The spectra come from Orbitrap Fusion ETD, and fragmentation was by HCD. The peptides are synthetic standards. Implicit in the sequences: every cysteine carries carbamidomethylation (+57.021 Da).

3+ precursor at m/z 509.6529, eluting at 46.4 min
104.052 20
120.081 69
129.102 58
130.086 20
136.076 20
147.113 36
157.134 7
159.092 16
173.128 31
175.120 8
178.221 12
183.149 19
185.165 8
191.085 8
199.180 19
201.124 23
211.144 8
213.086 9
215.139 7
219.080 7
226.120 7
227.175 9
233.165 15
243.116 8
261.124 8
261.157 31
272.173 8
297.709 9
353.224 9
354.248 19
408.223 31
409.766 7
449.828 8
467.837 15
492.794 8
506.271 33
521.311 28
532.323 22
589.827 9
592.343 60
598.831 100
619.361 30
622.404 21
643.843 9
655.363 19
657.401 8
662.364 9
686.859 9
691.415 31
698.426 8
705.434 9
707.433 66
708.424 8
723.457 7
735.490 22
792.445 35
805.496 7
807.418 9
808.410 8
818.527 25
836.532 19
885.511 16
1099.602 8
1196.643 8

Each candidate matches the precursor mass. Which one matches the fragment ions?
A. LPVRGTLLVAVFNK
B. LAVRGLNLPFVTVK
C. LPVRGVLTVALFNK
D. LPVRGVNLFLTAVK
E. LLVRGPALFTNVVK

The answer is C.

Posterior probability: 0.99
Fragment assignments:
120.081  imm. F
707.433  y13++
592.343  y5+
129.102  y1-H2O+
147.113  y1+
408.223  y3+
691.415  y6+
173.128  int TV-CO
261.157  y2+
521.311  y4+
818.527  b8-H2O+
201.124  int TV
735.490  b7+
622.404  b6+
130.086  y1-NH3+
836.532  b8+
183.149  a2+
353.224  int PVR
698.426  y13-H2O++
211.144  b2+
409.766  b8-H2O++
215.139  int LT